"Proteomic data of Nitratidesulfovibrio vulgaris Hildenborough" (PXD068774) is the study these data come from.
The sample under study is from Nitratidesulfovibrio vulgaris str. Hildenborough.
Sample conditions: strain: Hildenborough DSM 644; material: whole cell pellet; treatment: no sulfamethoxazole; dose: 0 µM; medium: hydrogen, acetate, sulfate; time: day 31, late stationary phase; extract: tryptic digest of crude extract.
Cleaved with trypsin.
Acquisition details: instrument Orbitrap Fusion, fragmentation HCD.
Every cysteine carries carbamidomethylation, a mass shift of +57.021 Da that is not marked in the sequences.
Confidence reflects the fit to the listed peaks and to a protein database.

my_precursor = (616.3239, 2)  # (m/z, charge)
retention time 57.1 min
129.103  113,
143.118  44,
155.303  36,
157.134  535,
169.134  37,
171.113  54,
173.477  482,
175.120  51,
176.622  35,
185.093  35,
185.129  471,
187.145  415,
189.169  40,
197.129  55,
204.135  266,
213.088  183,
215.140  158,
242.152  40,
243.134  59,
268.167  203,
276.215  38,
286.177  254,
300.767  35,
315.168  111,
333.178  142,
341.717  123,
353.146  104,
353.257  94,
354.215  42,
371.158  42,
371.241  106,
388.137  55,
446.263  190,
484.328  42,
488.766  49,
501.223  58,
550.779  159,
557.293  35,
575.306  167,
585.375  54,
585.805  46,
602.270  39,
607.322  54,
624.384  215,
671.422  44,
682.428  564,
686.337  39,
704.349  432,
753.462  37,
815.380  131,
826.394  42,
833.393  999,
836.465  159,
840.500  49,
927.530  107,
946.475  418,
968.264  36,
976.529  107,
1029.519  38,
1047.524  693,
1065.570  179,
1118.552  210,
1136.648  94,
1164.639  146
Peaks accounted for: 204.135 y2 +GK; 333.178 y3 +E; 446.263 y4 +L; 575.306 y5 +E; 704.349 y6 +E; 833.393 y7 +E; 946.475 y8 +L; 1047.524 y9 +T; 1118.552 y10 +A; 185.129 b2 +LA; 286.177 b3 +T; 129.103 y1-H2O; 315.168 y3-H2O; 557.293 y5-H2O; 686.337 y6-H2O; 815.380 y7-H2O; 1029.519 y9-H2O; 550.779 y10-H2O^2+; 268.167 b3-H2O; 157.134 a2; 607.322 p-H2O^2+; 187.145 internal TL-CO; 197.129 internal TL-H2O; 215.140 internal TL; 243.134 internal LE; 388.137 internal EEE; 501.223 internal LEEE
Interpretation: LATLEEELEGK
ID confidence: 0.99
Chemical formula: C53H90N12O21
Calculated mass: 1230.6343 Da
Precursor error: -0.9 ppm
Intensity explained: 64%
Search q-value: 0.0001
Organism: Nitratidesulfovibrio vulgaris
Precursor neutral mass: 1230.633 Da
Apparently also in the isolation window: VVRPATPDASAVPDGTSSAPTLPVR (4+, m/z 616.08): 175.120 y1; 371.241 y3; 484.328 y4; 585.375 y5; 624.384 b6; 682.428 y6; 753.462 y7; 836.465 b8; 840.500 y8; 927.530 y9; 1065.570 b11; 1164.639 b12